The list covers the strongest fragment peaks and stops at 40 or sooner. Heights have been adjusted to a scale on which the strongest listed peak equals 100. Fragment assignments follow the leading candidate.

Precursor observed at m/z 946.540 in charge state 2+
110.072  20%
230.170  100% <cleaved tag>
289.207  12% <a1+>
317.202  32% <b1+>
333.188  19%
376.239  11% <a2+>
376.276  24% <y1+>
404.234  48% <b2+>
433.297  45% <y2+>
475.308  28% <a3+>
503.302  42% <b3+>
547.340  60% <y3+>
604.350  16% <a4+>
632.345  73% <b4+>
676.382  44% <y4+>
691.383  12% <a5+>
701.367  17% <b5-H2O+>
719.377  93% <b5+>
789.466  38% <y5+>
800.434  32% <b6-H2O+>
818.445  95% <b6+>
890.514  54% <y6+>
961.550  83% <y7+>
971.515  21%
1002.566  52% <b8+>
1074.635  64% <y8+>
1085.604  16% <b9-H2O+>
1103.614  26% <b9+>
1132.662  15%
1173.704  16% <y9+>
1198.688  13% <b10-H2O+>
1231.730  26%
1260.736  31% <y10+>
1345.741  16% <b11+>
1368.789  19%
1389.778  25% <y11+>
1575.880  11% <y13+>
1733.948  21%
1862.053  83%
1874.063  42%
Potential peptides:
#1 [+229.1629]-SSVESVIATLENGK[+229.1629] (99%)
Formula: C76[13C]8H144N18[15N]2O28 | Calculated mass: 1891.0668 Da | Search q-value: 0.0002 | Precursor neutral mass: 1891.065 Da

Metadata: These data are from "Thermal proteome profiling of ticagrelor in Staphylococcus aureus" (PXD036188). Source organism: Staphylococcus aureus. The sample: tmt mix: ticagrelor doses and temperatures (2D thermal proteome profiling). Digest: trypsin. Measurements were performed with Q Exactive as the instrument.